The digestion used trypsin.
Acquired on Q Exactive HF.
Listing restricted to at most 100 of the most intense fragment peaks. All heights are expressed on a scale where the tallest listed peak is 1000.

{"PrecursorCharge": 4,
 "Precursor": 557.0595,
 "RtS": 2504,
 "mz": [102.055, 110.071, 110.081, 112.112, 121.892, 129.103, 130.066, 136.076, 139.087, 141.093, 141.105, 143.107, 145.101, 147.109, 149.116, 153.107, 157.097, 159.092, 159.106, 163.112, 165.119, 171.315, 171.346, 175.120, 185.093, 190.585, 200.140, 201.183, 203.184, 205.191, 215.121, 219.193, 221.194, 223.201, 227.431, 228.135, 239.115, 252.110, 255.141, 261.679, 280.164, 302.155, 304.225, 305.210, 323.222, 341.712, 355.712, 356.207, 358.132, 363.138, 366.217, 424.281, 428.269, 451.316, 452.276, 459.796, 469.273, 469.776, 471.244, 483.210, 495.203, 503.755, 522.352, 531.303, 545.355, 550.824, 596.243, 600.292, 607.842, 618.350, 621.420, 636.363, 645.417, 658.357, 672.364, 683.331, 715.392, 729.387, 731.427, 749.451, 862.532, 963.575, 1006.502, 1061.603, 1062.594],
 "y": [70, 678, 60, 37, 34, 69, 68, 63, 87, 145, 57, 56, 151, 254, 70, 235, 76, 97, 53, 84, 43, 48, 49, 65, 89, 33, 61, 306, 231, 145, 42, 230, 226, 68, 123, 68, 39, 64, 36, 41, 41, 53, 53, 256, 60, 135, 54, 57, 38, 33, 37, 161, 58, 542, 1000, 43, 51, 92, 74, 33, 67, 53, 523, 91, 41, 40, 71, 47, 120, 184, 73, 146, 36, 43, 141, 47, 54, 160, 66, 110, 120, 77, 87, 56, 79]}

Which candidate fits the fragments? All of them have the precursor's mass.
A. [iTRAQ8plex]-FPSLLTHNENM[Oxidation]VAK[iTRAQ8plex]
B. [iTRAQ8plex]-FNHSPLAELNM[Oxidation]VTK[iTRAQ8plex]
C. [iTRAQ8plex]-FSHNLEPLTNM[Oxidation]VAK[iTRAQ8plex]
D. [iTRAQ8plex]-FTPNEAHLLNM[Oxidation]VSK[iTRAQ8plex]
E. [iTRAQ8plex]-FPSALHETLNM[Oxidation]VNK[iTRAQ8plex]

Choice A ([iTRAQ8plex]-FPSLLTHNENM[Oxidation]VAK[iTRAQ8plex]). b and y ions matched in the spectrum: 13 for A, 2 for B, 7 for C, 2 for D and 3 for E.

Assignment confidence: 0.99
Explained peaks:
- 102.055: Imm-E
- 110.071: Imm-H
- 157.097: PS-CO internal
- 185.093: PS internal
- 239.115: TH internal
- 252.110: HN internal
- 261.679: y2 2+
- 305.210: whole tag
- 358.132: NEN internal
- 424.281: a1
- 451.316: y1
- 452.276: b1
- 522.352: y2
- 550.824: b7 2+
- 607.842: b8 2+
- 618.350: b3-H2O
- 621.420: y3
- 636.363: b3
- 672.364: b9 2+
- 729.387: b10 2+
- 731.427: b4-H2O
- 749.451: b4
- 862.532: b5
- 963.575: b6